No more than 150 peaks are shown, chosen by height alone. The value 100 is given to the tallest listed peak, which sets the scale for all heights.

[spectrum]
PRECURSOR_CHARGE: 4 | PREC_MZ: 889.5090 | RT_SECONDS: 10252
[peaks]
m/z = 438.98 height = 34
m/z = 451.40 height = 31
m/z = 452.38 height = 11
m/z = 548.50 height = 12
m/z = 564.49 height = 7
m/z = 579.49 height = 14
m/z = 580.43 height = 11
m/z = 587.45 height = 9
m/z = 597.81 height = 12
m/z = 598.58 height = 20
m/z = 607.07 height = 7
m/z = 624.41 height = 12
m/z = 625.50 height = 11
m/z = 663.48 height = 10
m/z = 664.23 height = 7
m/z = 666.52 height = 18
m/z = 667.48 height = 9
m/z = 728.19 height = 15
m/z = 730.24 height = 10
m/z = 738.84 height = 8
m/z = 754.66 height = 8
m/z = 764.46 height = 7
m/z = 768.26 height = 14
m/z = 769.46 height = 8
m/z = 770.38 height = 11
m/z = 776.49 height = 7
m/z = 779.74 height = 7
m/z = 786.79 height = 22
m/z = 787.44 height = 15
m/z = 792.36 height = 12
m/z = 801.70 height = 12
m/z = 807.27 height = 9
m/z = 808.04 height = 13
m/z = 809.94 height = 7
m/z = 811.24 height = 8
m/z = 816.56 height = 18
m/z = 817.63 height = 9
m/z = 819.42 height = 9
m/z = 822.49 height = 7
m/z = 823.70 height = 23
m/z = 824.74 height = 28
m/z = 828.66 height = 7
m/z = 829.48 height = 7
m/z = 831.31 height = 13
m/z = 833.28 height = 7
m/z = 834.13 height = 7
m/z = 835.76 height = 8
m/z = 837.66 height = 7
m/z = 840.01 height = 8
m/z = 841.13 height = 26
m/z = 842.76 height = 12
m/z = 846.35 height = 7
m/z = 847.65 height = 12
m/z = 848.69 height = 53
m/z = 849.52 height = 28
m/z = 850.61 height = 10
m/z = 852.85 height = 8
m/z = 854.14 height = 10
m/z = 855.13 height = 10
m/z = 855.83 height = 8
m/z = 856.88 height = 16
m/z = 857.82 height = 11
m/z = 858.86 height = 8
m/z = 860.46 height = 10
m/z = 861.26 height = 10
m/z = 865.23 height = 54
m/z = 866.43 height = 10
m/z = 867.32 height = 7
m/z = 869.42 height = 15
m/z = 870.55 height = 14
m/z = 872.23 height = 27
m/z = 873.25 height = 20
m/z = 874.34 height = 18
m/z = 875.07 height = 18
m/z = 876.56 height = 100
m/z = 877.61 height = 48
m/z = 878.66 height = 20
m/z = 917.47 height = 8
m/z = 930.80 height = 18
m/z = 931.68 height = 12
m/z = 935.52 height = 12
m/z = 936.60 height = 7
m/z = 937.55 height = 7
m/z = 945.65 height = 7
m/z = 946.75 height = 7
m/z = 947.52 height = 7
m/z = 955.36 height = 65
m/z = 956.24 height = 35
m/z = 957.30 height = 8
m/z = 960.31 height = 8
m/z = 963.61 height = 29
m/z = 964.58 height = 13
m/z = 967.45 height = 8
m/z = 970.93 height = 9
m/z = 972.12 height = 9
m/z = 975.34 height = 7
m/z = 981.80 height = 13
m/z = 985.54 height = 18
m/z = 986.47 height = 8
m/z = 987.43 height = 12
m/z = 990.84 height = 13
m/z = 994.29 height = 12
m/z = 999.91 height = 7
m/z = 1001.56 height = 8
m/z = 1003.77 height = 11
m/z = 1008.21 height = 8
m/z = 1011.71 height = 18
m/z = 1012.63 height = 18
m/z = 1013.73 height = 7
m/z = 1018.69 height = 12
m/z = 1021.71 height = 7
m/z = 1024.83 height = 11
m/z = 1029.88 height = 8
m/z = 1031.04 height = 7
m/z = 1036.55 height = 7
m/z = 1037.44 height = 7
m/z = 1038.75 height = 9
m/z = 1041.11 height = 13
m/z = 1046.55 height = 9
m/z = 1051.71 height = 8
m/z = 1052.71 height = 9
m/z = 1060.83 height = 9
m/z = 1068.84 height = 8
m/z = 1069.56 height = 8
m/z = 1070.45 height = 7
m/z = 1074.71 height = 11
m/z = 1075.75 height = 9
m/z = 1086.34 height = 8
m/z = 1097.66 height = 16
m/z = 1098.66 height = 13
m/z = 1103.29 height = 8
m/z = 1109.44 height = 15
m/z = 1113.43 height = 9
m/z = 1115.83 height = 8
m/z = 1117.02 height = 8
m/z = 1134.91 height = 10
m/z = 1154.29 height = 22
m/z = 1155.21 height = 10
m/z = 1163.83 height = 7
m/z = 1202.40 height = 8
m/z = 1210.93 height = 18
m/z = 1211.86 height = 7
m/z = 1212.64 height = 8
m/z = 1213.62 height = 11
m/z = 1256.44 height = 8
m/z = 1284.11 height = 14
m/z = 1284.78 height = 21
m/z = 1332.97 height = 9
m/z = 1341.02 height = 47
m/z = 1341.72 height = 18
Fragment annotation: y5 (876.56), b15++ or b6 (955.36), b13++ (848.69), y5 isotope (877.61), y5++ (438.98), y1 (451.40), b16++ (1011.71), y14++ (930.80), y3 (666.52), y2 (579.49), b3 (624.41), b8 (1113.43), y3 isotope (667.48), y17++ (1115.83), b9 (1212.64)
First choice: [TMTpro]-FTAPSM[Oxidation]ASVLEQLNVINGILFIPLSQK[TMTpro] 99%
Chemical formula: C151[13C]14H270N34[15N]4O45S
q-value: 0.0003
From protein: Clustered mitochondria protein homolog (CLUH, O75153)
Position in protein: 1225-1251
Taxon: Homo sapiens
Neutral mass: 3554.007 Da
Stretches of unproven order: F1-A3, P4-S8, E11-L13, N14-I16, N17-I22, P23-L24

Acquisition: This one is from Homo sapiens. Experimental condition: strain: HEK293T; material: cultured cells; extract: AHA-labelled newly synthesized proteins, streptavidin enrichment. The digest was prepared with trypsin. Spectra were acquired by CID fragmentation; the instrument was Orbitrap Fusion Lumos. Expect fragment mass errors of up to 0.5 m/z.